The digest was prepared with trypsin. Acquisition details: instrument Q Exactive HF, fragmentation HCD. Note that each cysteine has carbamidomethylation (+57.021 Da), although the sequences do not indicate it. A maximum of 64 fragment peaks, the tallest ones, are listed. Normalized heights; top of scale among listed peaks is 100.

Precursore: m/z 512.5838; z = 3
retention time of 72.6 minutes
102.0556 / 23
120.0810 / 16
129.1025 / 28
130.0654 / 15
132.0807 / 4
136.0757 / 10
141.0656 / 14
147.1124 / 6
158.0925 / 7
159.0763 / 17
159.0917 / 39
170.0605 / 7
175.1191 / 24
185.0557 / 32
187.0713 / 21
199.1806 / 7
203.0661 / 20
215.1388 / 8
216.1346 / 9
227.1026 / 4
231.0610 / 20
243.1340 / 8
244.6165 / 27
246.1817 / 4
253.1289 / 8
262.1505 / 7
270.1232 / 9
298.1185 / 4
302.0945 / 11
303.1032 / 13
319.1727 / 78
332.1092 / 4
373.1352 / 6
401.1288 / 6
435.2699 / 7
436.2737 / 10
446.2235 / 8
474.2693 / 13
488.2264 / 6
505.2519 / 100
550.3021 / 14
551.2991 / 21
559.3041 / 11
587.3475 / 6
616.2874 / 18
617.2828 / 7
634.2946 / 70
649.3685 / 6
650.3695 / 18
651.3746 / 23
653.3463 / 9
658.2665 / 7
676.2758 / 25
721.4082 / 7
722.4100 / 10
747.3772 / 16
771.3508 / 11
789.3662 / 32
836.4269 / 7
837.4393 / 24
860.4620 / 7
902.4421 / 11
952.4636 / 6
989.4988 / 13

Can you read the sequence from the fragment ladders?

The neutral mass calculated from the precursor m/z 512.5838 and charge 3+ is 1534.730 Da.

y ions in order from the C-terminus, measured from water plus a proton (19.018):
y1 175.1191: +156.1013 = R
y2 262.1505: +87.0314 = S
y3 319.1727: +57.0222 = G
y4 505.2519: +186.0792 = W
y5 634.2946: +129.0427 = E
y6 747.3772: +113.0826 = L/I
y7 860.4620: +113.0848 = L/I
y8 989.4988: +129.0368 = E
From the last y ion to the whole peptide (MH+): 546.24 = a gap, not read here

b-ion ladder, read starting at the N-terminus, from a single proton (1.007):
b2 231.0610: +230.0537 = maybe D + D
b3 332.1092: +101.0482 = T
b 676.2758: +344.1666 = a gap, not read here
b 789.3662: +113.0904 = L/I
b 902.4421: +113.0759 = L/I

From b 332.1092, y 989.4988 and the neutral mass: 215.14 = maybe K + S; order not shown

Together the steps give <230.0537>T<215.14>ELLEWGSR, with each open stretch written as its mass. Leu and Ile weigh the same, so both are written L.

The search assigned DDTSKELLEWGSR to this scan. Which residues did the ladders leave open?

DD weighs 230.054, for the gap of 230.0537.
SK weighs 215.127, for the gap of 215.14.
The peptide's calculated mass is 1534.726 Da.

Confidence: secure
Fragment matches: imm(E) = 102.0556 | y1-NH3+ = 158.0925 | imm(W) = 159.0917 | y1+ = 175.1191 | a2+ = 203.0661 | internal EL-CO = 215.1388 | internal SK = 216.1346 | b2+ = 231.0610 | internal EL = 243.1340 | y4-NH3++ = 244.6165 | y4++ = 253.1289 | y2+ = 262.1505 | y3+ = 319.1727 | b3+ = 332.1092 | b4-H2O+ = 401.1288 | internal TSKE = 446.2235 | y4-NH3+ = 488.2264 | y4+ = 505.2519 | y9-H2O++ = 550.3021 | y9++ = 559.3041 | y5-H2O+ = 616.2874 | y5+ = 634.2946 | y11++ = 653.3463 | b6-H2O+ = 658.2665 | b6+ = 676.2758 | y6+ = 747.3772 | b7-H2O+ = 771.3508 | b7+ = 789.3662 | y7+ = 860.4620 | b8+ = 902.4421 | y8+ = 989.4988